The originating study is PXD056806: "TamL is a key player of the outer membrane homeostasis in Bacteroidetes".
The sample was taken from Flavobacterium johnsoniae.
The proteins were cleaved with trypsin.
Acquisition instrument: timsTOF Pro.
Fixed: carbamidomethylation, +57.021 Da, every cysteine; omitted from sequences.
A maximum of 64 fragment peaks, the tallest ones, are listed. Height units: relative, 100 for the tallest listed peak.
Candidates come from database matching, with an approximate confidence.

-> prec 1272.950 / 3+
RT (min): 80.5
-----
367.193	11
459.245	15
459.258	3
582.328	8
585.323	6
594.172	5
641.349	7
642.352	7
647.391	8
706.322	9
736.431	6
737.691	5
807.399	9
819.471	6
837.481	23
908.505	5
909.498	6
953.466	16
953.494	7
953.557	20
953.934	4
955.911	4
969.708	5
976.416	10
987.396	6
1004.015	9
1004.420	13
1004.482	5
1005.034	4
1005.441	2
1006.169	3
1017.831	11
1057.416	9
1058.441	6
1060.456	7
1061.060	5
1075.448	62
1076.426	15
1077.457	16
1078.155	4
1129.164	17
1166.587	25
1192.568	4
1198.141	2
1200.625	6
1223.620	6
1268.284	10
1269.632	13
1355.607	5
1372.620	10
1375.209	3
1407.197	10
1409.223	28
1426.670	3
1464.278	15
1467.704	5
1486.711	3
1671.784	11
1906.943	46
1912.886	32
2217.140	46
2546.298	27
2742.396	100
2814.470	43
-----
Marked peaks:
459.258,y4
706.322,y6
1192.568,y11
1426.670,y13
953.466,y18(2+)
1004.015,y19(2+)
2217.140,y21
1166.587,y22(2+)
2546.298,y24
2742.396,y26
1407.197,y27(2+)
1004.420,b9
1075.448,b10
1372.620,b13
987.396,b9-NH3
1057.416,b10-H2O
1058.441,b10-NH3
1355.607,b13-NH3
1467.704,b14-H2O
976.416,a9
Likeliest peptide: DANNCTNTLAPVTLDPLTPPTALSFSNTALSCPTNK
Chance of being right: 90%
Modifications: only the fixed ones
Share of listed intensity explained: 44%
Protein: SprB (sprB, A1E5U5)
Neutral mass: 3815.828 Da